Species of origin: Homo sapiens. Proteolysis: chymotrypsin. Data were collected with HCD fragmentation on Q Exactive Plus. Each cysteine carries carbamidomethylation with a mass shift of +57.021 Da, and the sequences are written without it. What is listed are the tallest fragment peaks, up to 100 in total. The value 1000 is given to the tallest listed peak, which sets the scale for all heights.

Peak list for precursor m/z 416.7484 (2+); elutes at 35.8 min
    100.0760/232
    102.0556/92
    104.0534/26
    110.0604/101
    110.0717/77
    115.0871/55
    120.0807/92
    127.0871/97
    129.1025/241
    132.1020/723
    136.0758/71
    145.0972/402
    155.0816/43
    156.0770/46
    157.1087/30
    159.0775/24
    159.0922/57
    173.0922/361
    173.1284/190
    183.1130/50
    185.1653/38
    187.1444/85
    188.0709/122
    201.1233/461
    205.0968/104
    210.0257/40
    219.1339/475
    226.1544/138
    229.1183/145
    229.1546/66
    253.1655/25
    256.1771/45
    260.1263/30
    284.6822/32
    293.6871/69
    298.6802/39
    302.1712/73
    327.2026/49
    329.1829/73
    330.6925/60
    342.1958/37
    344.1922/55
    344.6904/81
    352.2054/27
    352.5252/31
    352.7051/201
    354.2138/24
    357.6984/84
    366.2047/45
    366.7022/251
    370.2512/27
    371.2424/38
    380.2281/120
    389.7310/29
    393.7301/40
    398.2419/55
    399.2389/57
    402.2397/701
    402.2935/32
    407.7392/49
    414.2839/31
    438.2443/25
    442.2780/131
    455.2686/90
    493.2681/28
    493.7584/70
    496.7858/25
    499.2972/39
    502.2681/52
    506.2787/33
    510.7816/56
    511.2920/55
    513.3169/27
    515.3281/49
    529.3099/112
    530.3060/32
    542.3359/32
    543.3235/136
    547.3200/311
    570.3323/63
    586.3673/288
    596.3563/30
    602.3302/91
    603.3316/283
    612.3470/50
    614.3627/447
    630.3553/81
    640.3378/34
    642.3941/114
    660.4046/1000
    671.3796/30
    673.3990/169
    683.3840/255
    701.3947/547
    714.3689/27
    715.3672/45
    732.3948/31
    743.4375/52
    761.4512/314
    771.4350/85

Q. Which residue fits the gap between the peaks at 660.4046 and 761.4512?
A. Gap: 101.0466 | Match: threonine (T) | Residue mass: 101.0477

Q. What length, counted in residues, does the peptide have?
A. It contains 8 residues.

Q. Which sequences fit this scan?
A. ATIRTASL (99%)

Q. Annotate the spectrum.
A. y6 (660.4046), y1 (132.1020), b7 (701.3947), y2 (219.1339), y2-H2O (201.1233), b6 (614.3627), a2 (145.0972), b2 (173.0922), y7 (761.4512), y5 (547.3200), a6 (586.3673), b7-H2O (683.3840), a7 (673.3990), b5 (543.3235), b4 (442.2780), y6-H2O (642.3941), y5-H2O (529.3099), y7-H2O (743.4375), prec-H2O++ (407.7392), a5 (515.3281), b2-H2O (155.0816), b6-H2O++ (298.6802), internal-TIR (371.2424), b7-H2O++ (342.1958), a4 (414.2839), b6-H2O (596.3563), internal-TAS (260.1263), internal-AS (159.0775)

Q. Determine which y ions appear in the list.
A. y1, y2, y5, y6 and y7.

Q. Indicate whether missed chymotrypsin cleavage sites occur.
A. No missed cleavages.

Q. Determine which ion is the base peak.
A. The m/z 660.4046 peak is y6, meaning the last 6 residues (IRTASL), charge 1+.

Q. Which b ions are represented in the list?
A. b2, b4, b5, b6 and b7.